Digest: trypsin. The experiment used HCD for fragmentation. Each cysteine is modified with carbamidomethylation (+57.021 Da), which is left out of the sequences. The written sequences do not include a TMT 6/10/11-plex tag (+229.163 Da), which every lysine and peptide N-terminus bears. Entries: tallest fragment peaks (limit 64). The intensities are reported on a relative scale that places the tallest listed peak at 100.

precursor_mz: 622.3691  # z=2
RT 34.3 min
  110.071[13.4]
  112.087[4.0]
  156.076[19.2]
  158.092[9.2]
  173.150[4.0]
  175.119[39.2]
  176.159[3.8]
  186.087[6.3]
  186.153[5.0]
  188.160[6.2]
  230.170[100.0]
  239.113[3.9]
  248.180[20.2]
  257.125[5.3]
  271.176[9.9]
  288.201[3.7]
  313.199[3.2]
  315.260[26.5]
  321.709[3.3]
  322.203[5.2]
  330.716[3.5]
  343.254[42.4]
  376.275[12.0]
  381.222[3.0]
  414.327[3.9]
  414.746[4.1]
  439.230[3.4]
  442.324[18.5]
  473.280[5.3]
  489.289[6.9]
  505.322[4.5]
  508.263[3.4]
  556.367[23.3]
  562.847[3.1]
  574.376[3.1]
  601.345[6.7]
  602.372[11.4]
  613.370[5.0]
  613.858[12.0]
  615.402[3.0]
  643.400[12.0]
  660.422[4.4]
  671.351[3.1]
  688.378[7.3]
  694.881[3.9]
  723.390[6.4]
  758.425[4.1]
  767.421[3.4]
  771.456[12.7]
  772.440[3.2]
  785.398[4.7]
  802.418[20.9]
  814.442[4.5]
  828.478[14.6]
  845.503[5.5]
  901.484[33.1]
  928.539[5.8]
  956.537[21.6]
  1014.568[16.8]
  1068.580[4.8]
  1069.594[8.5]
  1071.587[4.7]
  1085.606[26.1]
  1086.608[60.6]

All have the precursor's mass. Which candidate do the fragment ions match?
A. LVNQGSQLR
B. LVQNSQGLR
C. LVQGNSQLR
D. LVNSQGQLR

Answer: D
b and y ion matches: 10 for A, 9 for B, 8 for C and 14 for D.

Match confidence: 0.99
Peaks accounted for: 112.087 is imm R-NH3 | 158.092 is y1-NH3 | 175.119 is y1 | 186.087 is QG internal | 230.170 is tag ion | 271.176 is y2-NH3 | 288.201 is y2 | 315.260 is a1 | 343.254 is b1 | 414.327 is a2 | 442.324 is b2 | 473.280 is y4 | 556.367 is b3 | 601.345 is y5 | 613.370 is prec-H2O++ | 613.858 is prec-NH3++ | 615.402 is a4 | 643.400 is b4 | 671.351 is y6-NH3 | 688.378 is y6 | 771.456 is b5 | 785.398 is y7-NH3 | 802.418 is y7 | 828.478 is b6 | 901.484 is y8 | 928.539 is a7 | 956.537 is b7